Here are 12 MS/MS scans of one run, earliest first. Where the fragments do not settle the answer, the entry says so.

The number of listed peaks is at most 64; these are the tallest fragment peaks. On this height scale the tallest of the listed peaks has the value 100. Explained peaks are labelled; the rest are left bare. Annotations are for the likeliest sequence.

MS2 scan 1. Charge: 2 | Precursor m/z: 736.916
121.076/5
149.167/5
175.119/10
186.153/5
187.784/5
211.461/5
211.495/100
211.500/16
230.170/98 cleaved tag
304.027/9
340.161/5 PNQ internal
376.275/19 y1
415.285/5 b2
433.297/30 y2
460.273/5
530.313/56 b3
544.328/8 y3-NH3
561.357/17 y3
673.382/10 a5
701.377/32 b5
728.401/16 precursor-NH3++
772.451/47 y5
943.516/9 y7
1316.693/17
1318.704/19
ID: K(+229.16)GDGNPNQGK(+229.16) - low, 60% / (+229.16)-KGDGNPNQGK(+229.16) - very low, 35%
Positional isomers that this scan does not fully resolve.

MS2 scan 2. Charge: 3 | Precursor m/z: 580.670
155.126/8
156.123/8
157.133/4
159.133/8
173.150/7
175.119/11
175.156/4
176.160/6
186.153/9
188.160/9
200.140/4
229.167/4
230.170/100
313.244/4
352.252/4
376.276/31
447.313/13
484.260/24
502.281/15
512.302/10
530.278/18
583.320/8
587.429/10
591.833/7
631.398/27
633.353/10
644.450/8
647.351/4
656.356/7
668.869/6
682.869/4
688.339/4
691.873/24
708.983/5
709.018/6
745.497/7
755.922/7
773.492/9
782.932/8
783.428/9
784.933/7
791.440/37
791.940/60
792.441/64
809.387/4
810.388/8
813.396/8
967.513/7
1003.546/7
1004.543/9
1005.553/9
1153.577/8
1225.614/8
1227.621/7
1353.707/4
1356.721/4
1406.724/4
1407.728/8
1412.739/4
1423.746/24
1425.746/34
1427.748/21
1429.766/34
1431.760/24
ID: unassigned

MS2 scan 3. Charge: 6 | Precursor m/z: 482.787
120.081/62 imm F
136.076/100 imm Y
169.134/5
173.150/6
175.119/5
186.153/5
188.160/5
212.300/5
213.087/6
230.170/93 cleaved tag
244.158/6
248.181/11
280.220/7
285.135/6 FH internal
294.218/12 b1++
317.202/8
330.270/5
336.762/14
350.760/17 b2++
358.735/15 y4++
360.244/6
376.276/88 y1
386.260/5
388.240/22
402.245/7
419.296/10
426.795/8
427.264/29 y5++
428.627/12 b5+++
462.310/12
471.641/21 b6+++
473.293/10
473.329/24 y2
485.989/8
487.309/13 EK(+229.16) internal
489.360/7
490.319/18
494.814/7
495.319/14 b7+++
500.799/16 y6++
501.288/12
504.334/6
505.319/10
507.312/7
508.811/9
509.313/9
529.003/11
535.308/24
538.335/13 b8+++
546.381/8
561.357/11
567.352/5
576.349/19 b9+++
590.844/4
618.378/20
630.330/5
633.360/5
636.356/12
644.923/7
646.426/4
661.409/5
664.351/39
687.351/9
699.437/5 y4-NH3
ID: (+229.16)-K(+229.16)LPEK(+229.16)EAENYFHSRPK(+229.16) via the M+2 peak - very high, 98%
Chemical formula: C121[13C]16H217N29[15N]4O34
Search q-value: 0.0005

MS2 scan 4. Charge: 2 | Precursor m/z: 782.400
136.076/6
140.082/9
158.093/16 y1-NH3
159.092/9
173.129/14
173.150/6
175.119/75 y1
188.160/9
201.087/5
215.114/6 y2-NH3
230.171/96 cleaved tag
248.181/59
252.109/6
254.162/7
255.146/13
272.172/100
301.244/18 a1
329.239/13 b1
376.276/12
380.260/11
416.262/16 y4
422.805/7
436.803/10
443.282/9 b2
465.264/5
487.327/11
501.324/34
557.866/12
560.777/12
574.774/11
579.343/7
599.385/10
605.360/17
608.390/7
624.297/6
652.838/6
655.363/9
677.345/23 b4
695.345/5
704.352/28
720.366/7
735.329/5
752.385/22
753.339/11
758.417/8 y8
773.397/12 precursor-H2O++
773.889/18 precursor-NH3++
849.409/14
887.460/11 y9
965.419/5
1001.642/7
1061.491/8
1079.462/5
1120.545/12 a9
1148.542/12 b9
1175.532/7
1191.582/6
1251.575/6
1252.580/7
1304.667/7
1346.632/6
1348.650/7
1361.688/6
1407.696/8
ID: (+229.16)-VNPDEVGGEALGR plus a sodium ion in place of a proton (+21.982 Da), site not determined - high, 90%

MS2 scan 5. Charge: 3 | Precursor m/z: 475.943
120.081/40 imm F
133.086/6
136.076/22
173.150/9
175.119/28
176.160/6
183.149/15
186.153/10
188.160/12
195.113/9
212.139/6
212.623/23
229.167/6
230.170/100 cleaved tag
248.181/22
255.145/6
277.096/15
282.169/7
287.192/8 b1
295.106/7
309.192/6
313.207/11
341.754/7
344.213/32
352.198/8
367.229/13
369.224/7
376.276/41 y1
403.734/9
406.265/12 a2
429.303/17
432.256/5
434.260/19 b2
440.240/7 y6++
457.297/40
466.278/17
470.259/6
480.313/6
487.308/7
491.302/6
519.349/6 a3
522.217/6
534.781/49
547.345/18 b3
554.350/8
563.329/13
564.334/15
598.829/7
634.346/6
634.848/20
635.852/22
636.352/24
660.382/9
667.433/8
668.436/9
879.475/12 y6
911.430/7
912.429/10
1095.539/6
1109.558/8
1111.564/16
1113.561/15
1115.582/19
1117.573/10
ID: (+229.16)-GFLPPASEK(+229.16) with a sodium ion in place of a proton (+21.982 Da) (unlocalised) - very low, 30%

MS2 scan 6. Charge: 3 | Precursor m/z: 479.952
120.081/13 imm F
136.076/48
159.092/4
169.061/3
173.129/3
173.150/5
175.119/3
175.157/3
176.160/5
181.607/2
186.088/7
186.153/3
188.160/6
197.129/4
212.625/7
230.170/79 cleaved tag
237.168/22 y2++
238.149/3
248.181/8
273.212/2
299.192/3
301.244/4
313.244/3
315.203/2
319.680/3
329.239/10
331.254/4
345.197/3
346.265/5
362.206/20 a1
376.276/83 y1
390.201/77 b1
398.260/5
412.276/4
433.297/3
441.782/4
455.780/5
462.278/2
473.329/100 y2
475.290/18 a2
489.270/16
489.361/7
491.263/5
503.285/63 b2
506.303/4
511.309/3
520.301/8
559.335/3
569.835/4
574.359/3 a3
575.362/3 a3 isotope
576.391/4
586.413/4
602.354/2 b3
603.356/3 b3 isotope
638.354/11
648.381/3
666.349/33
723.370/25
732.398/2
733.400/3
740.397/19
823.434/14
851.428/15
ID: (+229.16)-C(+57.02)LVQSFPK(+229.16) via the M+1 peak - high, 90%
Chemical formula: C60[13C]8H111N13[15N]2O16S
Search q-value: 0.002

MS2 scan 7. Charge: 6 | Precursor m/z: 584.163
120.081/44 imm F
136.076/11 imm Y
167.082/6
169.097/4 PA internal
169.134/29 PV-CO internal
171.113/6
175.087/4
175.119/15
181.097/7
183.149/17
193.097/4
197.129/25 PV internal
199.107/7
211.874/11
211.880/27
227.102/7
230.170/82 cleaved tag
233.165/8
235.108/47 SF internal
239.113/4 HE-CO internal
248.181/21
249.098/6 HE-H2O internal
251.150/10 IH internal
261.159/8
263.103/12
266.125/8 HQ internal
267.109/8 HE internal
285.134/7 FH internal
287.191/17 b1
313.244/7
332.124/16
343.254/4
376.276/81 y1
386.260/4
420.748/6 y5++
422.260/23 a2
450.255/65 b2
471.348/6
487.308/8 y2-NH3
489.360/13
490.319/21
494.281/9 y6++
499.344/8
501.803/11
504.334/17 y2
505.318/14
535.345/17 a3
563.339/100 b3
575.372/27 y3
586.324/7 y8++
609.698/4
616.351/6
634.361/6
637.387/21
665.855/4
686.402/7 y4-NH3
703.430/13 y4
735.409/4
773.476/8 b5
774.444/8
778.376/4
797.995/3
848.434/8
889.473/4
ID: (+229.16)-GYIPIPVIHEQNITRPAAQPSFHQAQK(+229.16) via the M+1 peak - high, 85%
Chemical formula: C154[13C]8H254N42[15N]2O42
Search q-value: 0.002

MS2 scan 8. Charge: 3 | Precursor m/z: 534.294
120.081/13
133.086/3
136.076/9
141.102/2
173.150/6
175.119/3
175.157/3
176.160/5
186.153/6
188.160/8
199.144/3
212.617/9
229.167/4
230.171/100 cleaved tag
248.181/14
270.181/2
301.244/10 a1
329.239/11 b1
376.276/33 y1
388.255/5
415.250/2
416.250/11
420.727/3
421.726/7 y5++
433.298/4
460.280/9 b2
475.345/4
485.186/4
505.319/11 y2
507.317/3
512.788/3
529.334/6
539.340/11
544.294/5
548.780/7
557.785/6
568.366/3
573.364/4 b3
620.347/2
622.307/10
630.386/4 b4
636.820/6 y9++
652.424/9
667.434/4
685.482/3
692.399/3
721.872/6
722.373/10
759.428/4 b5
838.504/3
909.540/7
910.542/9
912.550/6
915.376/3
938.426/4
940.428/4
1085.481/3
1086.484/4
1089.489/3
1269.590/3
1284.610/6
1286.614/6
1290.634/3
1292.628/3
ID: (+229.16)-VMIGESIDEK(+229.16) with a sodium ion in place of a proton (+21.982 Da); the site is not settled - high, 90%

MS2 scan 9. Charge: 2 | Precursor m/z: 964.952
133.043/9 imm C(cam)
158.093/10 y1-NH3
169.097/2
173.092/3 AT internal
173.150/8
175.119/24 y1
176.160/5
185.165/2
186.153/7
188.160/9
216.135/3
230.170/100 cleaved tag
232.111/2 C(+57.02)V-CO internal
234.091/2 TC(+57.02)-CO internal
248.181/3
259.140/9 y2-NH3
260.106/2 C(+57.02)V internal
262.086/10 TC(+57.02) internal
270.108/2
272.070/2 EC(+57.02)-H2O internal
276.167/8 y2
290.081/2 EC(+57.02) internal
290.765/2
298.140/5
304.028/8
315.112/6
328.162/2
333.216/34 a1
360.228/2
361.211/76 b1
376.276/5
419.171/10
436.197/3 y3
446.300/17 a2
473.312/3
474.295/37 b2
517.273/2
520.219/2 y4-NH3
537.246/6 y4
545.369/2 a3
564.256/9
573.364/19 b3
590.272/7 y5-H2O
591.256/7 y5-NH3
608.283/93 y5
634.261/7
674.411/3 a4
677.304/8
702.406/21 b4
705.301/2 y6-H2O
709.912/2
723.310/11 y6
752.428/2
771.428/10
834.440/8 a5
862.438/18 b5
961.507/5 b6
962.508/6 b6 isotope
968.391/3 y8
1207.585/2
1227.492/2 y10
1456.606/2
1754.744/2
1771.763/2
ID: (+229.16)-MIVEC(+57.02)VMNN(+0.98)ATC(+57.02)TR - high, 95%
Chemical formula: C74[13C]4H134N21[15N]O26S4
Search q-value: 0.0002

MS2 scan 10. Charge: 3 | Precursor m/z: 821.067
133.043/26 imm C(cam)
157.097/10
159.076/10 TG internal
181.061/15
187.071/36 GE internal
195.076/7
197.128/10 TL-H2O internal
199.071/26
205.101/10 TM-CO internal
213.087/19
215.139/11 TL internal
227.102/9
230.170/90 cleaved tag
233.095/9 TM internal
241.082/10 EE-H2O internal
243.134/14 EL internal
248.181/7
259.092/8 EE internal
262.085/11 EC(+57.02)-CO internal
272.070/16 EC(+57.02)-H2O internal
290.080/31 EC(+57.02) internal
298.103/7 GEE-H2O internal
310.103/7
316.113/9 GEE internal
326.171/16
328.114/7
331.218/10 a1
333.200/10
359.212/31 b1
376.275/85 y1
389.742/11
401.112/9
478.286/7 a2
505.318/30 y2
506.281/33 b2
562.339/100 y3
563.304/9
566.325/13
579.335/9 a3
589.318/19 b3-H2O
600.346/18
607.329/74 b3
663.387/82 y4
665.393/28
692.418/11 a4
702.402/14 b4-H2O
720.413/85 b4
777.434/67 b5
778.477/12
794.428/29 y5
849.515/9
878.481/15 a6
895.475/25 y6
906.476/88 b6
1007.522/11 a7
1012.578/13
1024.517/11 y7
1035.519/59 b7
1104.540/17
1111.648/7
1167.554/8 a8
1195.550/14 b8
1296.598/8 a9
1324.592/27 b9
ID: (+229.16)-EFTLGEEC(+57.02)ELETMTGEK(+229.16) - very high, 99%
Chemical formula: C99[13C]8H171N21[15N]2O38S2
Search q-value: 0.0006

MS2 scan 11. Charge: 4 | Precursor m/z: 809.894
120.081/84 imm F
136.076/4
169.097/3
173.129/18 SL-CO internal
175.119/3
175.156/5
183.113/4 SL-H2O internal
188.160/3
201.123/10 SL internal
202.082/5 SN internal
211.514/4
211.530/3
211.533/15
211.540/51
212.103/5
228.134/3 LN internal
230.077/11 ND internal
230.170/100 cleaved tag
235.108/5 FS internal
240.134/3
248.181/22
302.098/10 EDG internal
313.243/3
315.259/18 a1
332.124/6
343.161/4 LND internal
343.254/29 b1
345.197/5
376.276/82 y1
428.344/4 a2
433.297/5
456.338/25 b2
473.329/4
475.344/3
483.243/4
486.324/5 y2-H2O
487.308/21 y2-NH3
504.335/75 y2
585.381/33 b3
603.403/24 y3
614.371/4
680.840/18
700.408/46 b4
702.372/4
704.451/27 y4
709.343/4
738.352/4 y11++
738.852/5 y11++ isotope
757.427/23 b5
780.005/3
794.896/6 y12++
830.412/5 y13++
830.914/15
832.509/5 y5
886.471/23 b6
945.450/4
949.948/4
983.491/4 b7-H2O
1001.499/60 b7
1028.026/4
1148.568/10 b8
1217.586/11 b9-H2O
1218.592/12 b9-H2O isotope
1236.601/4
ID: (+229.16)-LLEDGEDFSLNDALDSSNSMQTVQK(+229.16) + a sodium ion in place of a proton (+21.982 Da) (site open) - high, 90%

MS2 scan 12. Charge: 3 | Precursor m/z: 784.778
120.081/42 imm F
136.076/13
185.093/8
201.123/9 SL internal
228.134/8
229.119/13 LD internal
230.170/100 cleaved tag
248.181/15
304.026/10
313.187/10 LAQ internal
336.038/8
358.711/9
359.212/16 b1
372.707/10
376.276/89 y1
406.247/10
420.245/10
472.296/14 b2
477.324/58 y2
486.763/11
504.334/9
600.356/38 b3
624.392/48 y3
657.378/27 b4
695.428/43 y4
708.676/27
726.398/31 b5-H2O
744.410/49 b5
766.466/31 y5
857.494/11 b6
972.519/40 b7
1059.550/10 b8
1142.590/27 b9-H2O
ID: (+229.16)-ELQGSLDSTLAQLAAFTK(+229.16) via the M+1 peak - very high, 98%
Chemical formula: C99[13C]8H177N23[15N]2O33
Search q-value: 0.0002

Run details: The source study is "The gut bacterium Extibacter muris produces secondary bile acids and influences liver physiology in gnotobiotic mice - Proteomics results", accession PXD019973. Organism of origin: Mus musculus. The sample: material: liver. For digestion, trypsin was used. Instrument used: Q Exactive HF.